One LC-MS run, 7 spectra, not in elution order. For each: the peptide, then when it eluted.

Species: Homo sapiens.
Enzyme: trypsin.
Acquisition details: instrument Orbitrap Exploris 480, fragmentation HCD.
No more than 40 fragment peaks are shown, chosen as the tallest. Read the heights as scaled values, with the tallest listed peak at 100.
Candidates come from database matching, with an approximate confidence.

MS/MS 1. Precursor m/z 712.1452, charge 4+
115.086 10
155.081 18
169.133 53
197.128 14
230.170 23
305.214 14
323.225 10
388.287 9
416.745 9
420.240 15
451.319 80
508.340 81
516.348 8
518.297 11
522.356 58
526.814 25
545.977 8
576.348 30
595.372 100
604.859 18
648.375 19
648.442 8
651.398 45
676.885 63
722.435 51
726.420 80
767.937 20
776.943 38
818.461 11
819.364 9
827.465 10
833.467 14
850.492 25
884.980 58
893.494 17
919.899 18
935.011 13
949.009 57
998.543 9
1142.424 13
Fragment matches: 451.319 y1 | 726.420 b9^2 | 676.885 b8^2 | 522.356 y2 | 884.980 b12^2 | 949.009 b13^2 | 722.435 y4 | 651.398 y3 | 776.943 b10^2 | 576.348 b5^2 | 850.492 y5 | 526.814 b4^2 | 767.937 b10-H2O^2 | 648.375 b7^2 | 604.859 b6^2 | 305.214 whole tag | 833.467 y5-NH3 | 818.461 b11-H2O^2 | 518.297 b4-NH3^2 | 827.465 b11^2 | 416.745 y5-H2O^2 | 998.543 b14^2
Plausible peptides:
1. (+304.21)-EGK(+304.21)Q(+0.98)VGSGVTTDQVQAEAK(+304.21) 95%
Elution time: 53.8 minutes

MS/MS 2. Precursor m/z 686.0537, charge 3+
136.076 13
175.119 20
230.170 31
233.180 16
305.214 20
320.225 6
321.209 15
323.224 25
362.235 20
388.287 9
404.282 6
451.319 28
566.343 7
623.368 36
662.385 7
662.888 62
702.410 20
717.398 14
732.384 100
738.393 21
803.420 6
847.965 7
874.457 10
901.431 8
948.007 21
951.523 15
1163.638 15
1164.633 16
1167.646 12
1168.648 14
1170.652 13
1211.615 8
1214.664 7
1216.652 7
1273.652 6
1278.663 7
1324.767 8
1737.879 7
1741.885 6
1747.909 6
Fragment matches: 732.384 b5 | 662.888 y7^2 | 623.368 y3 | 451.319 y1 | 738.393 y4 | 362.235 b1 | 702.410 int(DPGK(+304.21)) | 305.214 whole tag | 717.398 b9^2 | 874.457 int(PGK(+304.21)N(+0.98)GD) | 1324.767 y7 | 566.343 y2 | 847.965 y11^2 | 803.420 b11^2
Plausible peptides:
1. (+304.21)-GPTGDPGK(+304.21)N(+0.98)GDK(+304.21) 99%
Elution time: 37.8 minutes

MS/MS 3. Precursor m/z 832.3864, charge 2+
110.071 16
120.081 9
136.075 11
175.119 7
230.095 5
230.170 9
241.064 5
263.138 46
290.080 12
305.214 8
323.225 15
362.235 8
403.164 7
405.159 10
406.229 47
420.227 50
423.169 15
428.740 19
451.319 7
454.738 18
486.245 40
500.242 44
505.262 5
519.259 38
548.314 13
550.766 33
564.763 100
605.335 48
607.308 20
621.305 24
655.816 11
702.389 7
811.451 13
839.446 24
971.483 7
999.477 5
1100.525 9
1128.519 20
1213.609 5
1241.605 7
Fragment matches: 564.763 b7^2 | 420.227 b5^2 | 605.335 b3 | 263.138 y2 | 500.242 b6^2 | 621.305 b8^2 | 839.446 b5 | 1128.519 b7 | 110.071 imm. H | 423.169 y3 | 548.314 b2 | 811.451 a5 | 290.080 int(C(+57.02)E) | 405.159 y3-H2O | 120.081 imm. F | 1100.525 a7 | 362.235 b1 | 305.214 whole tag | 702.389 b4 | 403.164 int(C(+57.02)EI) | 1241.605 b8 | 971.483 a6 | 1213.609 a8 | 999.477 b6
Plausible peptides:
1. (+304.21)-GWGPHC(+57.02)EIC(+57.02)PF 99%
Elution time: 81.7 minutes

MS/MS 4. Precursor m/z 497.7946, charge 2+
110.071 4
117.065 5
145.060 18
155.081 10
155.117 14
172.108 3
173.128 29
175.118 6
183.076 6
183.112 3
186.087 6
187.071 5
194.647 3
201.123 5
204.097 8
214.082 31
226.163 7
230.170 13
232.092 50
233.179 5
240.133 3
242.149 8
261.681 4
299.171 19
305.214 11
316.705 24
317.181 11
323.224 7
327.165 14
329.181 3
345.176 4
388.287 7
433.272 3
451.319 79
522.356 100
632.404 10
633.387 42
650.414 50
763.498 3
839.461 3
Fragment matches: 522.356 y2 | 451.319 y1 | 232.092 b3 | 650.414 y3 | 633.387 y3-NH3 | 214.082 b3-H2O | 173.128 int(SI-CO) | 145.060 b2 | 327.165 b4-H2O | 305.214 whole tag | 317.181 a4 | 632.404 y3-H2O | 242.149 int(IQ) | 204.097 a3 | 117.065 a2 | 201.123 int(SI) | 345.176 b4 | 329.181 int(SIQ) | 183.112 int(SI-H2O) | 763.498 y4
Plausible peptides:
1. SGSIQAK(+304.21) 99%
Elution time: 24.2 minutes

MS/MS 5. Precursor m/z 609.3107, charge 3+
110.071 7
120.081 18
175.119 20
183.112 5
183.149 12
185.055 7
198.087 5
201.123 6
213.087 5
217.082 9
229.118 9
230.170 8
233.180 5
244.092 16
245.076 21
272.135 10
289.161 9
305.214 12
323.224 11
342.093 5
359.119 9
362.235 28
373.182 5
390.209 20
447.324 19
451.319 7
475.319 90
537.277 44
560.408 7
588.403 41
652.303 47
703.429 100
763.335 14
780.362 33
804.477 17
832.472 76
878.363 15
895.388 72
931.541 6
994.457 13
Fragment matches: 703.429 b4 | 475.319 b2 | 832.472 b5 | 895.388 y7 | 652.303 y5 | 537.277 y4 | 588.403 b3 | 780.362 y6 | 362.235 b1 | 245.076 int(DE) | 175.119 y1 | 390.209 y3 | 447.324 a2 | 120.081 imm. F | 804.477 a5 | 244.092 int(N(+0.98)Q) | 878.363 y7-NH3 | 763.335 y6-NH3 | 994.457 y8 | 305.214 whole tag | 272.135 y2-NH3 | 359.119 int(N(+0.98)QD) | 289.161 y2 | 229.118 int(ID) | 217.082 int(DE-CO) | 560.408 a3 | 201.123 int(ID-CO) | 931.541 b6 | 373.182 y3-NH3
Plausible peptides:
1. (+304.21)-GLIDEVN(+0.98)QDFTNR 98%
Elution time: 79.1 minutes

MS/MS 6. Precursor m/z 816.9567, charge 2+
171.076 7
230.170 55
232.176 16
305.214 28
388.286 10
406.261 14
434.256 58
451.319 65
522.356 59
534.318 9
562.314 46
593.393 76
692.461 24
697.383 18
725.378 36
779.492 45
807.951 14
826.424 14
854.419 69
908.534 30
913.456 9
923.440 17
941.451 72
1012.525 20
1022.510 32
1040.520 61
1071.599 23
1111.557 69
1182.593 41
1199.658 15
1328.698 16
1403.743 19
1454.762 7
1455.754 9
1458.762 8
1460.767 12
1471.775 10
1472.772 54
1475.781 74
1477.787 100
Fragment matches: 593.393 y3 | 941.451 b5 | 854.419 b4 | 1111.557 b7 | 451.319 y1 | 1040.520 b6 | 522.356 y2 | 434.256 b1 | 562.314 b2 | 779.492 y5 | 1182.593 b8 | 725.378 b3 | 1022.510 b6-H2O | 908.534 y6 | 305.214 whole tag | 692.461 y4 | 1071.599 y7 | 1012.525 a6 | 697.383 a3 | 923.440 b5-H2O | 1199.658 y8 | 807.951 prec-H2O^2 | 406.261 a1 | 826.424 a4 | 913.456 a5 | 534.318 a2
Plausible peptides:
1. (+304.21)-Q(+0.98)QYESVAAK(+304.21) 99%
Elution time: 49.6 minutes

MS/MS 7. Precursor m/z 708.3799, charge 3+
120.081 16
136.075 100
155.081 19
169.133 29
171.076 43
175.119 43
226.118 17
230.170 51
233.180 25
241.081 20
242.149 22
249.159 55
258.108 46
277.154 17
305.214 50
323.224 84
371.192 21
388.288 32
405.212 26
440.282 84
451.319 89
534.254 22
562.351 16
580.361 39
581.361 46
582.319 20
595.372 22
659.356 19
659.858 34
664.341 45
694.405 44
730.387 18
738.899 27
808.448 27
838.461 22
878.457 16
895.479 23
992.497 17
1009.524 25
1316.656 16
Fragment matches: 136.075 imm. Y | 451.319 y1 | 440.282 a1 | 305.214 whole tag | 581.361 b2 | 694.405 y3 | 580.361 y2 | 808.448 y4 | 1009.524 y6 | 895.479 y5 | 534.254 int(QEIY) | 838.461 b4 | 371.192 int(LQE) | 992.497 y6-NH3 | 562.351 y2-H2O | 878.457 y5-NH3
Plausible peptides:
1. (+304.21)-YLQEIYNSNNQ(+0.98)K(+304.21) 95%
Elution time: 50.8 minutes